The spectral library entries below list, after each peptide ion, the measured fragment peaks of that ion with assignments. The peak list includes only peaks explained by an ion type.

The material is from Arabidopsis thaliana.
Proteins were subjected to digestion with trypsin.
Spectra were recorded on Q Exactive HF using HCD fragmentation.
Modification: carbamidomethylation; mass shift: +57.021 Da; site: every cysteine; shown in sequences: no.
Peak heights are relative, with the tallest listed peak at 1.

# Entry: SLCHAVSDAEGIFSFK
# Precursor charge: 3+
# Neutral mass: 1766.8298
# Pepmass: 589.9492
m/z (Th);RA;annotation
870.380;0.12;b8
827.418;0.11;y7
698.389;0.60;y6
668.318;0.12;b6
569.248;0.10;b5
528.283;0.34;y4
381.211;0.12;y3
294.182;0.10;y2
201.123;0.43;b2
183.113;0.10;b2-H2O
173.128;0.35;a2
147.113;0.32;y1
130.086;0.08;y1-NH3
129.102;0.30;y1-H2O
120.081;1.00;imm(F)
110.071;0.14;imm(H)
102.056;0.36;imm(E)
//
Assignment confidence: 99%

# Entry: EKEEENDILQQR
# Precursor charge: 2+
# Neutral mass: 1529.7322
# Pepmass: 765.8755
m/z (Th);RA;annotation
1273.602;0.68;y10
1256.565;0.06;y10-NH3
1255.587;0.07;y10-H2O
1144.556;0.51;y9
1015.517;0.43;y8
987.418;0.05;b8
969.425;0.05;b8-H2O
886.471;0.41;y7
874.339;0.06;b7
856.328;0.05;b7-H2O
772.429;0.25;y6
759.311;0.04;b6
756.869;0.73;parent-H2O 2+
741.306;0.05;b6-H2O
701.352;0.20;y11 2+
657.403;0.40;y5
645.271;0.04;b5
627.264;0.07;b5-H2O
544.319;0.66;y4
516.231;0.07;b4
498.220;0.06;b4-H2O
431.235;0.62;y3
387.186;0.38;b3
369.177;0.27;b3-H2O
303.178;0.36;y2
258.145;0.19;b2
240.134;1.00;b2-H2O
175.119;0.32;y1
158.092;0.03;y1-NH3
//
Assignment confidence: 99%

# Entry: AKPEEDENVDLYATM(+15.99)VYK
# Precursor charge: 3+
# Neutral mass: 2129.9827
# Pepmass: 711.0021
m/z (Th);RA;annotation
1127.476;0.32;b10
913.403;0.15;b8
891.421;0.34;y7
827.427;0.09;y7-CH4SO
728.367;0.49;y6
657.325;0.15;y5
564.243;0.08;b10 2+
560.268;0.12;y9 2+
310.175;0.31;y2
200.140;0.30;b2
147.112;0.49;y1
136.076;1.00;imm(Y)
130.087;0.14;y1-NH3
129.102;0.90;y1-H2O
102.056;0.12;imm(E)
//
Assignment confidence: 99%